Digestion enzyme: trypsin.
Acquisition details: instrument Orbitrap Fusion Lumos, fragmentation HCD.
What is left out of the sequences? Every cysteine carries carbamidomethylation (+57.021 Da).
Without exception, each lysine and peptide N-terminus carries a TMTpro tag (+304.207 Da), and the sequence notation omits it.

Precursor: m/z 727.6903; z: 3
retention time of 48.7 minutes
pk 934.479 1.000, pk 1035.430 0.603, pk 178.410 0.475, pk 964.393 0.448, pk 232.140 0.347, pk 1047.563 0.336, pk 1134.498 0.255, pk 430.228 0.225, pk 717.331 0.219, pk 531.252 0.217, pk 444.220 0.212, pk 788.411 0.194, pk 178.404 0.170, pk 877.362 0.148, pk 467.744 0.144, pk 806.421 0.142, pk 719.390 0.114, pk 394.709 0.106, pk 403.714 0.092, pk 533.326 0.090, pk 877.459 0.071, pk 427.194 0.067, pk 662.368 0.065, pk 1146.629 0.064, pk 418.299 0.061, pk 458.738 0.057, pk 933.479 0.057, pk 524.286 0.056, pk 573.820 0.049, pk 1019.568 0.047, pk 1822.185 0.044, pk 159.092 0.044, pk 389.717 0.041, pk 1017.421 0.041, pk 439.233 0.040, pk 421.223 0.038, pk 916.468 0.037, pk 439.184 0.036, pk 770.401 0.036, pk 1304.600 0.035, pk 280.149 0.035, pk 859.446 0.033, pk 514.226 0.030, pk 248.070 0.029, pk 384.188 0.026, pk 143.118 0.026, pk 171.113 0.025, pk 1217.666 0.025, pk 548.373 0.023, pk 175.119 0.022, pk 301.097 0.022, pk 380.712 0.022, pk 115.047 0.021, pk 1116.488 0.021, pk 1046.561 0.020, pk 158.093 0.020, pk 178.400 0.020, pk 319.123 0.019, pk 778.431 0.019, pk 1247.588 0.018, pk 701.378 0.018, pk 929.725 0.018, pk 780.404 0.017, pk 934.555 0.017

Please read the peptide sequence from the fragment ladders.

Precursor neutral mass is 2180.049 Da (m/z 727.6903, charge state 3+).

The y ions, taken from the C-terminus, build up from water plus a proton (19.018):
y1 175.119: +156.101 = R
y2 232.140: +57.021 = G
y4 444.220: +212.080 = a gap consistent with D + P
y5 531.252: +87.032 = S
y6 717.331: +186.079 = W
y7 877.362: +160.031 = C(+57.02)
y8 964.393: +87.031 = S
y9 1035.430: +71.037 = A
y10 1134.498: +99.068 = V
y11 1247.588: +113.090 = L/I
y12 1304.600: +57.012 = G
Last y ion to whole peptide (MH+): 876.46 = an unresolved gap

From a start of one proton (1.007), the b ions read from the N-terminal end:
b1 418.299: +417.292 = L/I with the terminal +304.21
b2 533.326: +115.027 = D
b3 662.368: +129.042 = E
b4 719.390: +57.022 = G
b5 806.421: +87.031 = S
b6 877.459: +71.038 = A
b7 934.479: +57.020 = G
b8 1047.563: +113.084 = L/I
b9 1146.629: +99.066 = V
b10 1217.666: +71.037 = A

Sequence with mass gaps: LDEGSAGLVASCWS[212.080 Da]GR. Each L may be isoleucine.

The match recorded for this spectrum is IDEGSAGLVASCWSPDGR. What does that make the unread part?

The gap of 212.080 is PD, calculated 212.080.
Total: 2180.049 Da calculated, 2180.049 Da from the precursor.

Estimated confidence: 99%
Peaks accounted for: 175.119 -> y1+ | 232.140 -> y2+ | 444.220 -> y4+ | 531.252 -> y5+ | 717.331 -> y6+ | 877.362 -> y7+ | 439.184 -> y7++ | 964.393 -> y8+ | 1035.430 -> y9+ | 1134.498 -> y10+ | 1247.588 -> y11+ | 1304.600 -> y12+ | 418.299 -> b1+ | 533.326 -> b2+ | 662.368 -> b3+ | 719.390 -> b4+ | 806.421 -> b5+ | 877.459 -> b6+ | 934.479 -> b7+ | 1047.563 -> b8+ | 1146.629 -> b9+ | 1217.666 -> b10+ | 158.093 -> y1-NH3+ | 427.194 -> y4-NH3+ | 514.226 -> y5-NH3+ | 1017.421 -> y9-H2O+ | 1116.488 -> y10-H2O+ | 701.378 -> b4-H2O+ | 788.411 -> b5-H2O+ | 859.446 -> b6-H2O+ | 916.468 -> b7-H2O+ | 778.431 -> a5+ | 1019.568 -> a8+ | 143.118 -> internal-GL-CO | 171.113 -> internal-GL | 248.070 -> internal-SC | 159.092 -> Imm-W